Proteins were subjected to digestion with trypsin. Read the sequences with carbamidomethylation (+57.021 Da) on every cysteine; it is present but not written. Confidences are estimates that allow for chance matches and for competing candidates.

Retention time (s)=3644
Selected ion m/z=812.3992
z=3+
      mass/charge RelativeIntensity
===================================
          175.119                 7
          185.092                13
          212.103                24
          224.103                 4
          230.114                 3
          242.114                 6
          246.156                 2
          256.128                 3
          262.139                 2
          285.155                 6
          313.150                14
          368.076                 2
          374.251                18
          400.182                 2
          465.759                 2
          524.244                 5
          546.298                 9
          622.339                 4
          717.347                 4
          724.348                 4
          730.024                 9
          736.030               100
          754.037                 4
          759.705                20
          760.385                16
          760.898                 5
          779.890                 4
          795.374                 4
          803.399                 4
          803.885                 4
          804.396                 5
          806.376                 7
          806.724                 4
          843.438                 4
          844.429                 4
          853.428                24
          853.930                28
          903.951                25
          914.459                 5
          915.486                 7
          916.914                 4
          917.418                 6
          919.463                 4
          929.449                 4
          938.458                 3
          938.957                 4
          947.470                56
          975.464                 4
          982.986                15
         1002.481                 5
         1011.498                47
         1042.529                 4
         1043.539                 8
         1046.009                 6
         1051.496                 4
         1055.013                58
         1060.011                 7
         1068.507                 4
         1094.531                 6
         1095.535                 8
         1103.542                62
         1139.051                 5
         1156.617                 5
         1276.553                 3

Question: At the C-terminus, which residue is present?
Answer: Arginine [R].

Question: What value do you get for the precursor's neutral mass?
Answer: It is 2434.176 Da, since (m/z − 1.00728) × 3 gives that value.

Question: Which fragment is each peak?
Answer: 175.119 = y1; 185.092 = int(PS); 212.103 = b3-H2O; 224.103 = int(PSG-H2O); 230.114 = b3; 242.114 = int(PSG); 246.156 = y2; 256.128 = int(APS); 313.150 = int(APSG); 374.251 = y3; 400.182 = int(PSGAS); 465.759 = y8²⁺; 524.244 = b7-H2O; 546.298 = y5; 622.339 = y11²⁺; 736.030 = y21³⁺; 759.705 = y22³⁺; 806.724 = prec-NH3³⁺; 844.429 = y15-H2O²⁺; 853.428 = y15²⁺; 853.930 = y15²⁺ isotope; 903.951 = y16²⁺; 938.458 = y17-H2O²⁺; 938.957 = y17-NH3²⁺; 947.470 = y17²⁺; 982.986 = y18²⁺; 1011.498 = y19²⁺; 1042.529 = y9-NH3; 1046.009 = y20-H2O²⁺; 1055.013 = y20²⁺; 1094.531 = y21-H2O²⁺; 1103.542 = y21²⁺; 1139.051 = y22²⁺

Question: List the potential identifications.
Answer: GTAPSGASTGEFEALELRDGDKAR
Estimated confidence: confident, 99%